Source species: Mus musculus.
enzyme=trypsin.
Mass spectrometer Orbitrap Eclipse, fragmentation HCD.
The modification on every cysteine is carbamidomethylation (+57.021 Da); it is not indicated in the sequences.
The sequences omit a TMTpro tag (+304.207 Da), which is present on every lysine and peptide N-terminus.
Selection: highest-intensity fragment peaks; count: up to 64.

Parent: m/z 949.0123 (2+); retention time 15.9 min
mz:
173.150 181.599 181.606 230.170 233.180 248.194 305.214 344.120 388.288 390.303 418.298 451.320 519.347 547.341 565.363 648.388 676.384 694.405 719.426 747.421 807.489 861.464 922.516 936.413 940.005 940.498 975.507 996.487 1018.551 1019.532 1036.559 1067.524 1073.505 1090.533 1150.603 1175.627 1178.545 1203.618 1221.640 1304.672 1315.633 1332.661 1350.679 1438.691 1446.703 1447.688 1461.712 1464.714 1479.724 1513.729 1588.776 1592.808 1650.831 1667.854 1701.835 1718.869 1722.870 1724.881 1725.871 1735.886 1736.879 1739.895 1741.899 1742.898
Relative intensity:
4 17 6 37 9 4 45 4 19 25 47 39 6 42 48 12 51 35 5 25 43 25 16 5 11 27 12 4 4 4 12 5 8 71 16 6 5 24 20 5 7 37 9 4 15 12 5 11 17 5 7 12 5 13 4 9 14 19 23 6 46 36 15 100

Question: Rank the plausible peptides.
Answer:
1) LEEANNDLENK: almost certain, 99%

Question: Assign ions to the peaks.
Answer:
451.320: y1
565.363: y2
694.405: y3
807.489: y4
922.516: y5
1036.559: y6
1150.603: y7
1221.640: y8
1350.679: y9
1479.724: y10
418.298: b1
547.341: b2
676.384: b3
747.421: b4
861.464: b5
975.507: b6
1090.533: b7
1203.618: b8
1332.661: b9
1446.703: b10
1018.551: y6-H2O
1019.532: y6-NH3
1461.712: y10-H2O
1073.505: b7-NH3
1315.633: b9-NH3
390.303: a1
519.347: a2
648.388: a3
719.426: a4
1175.627: a8
1304.672: a9
940.005: precursor-H2O^2
940.498: precursor-NH3^2
344.120: NND internal
305.214: tag ion

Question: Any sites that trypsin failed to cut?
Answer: No.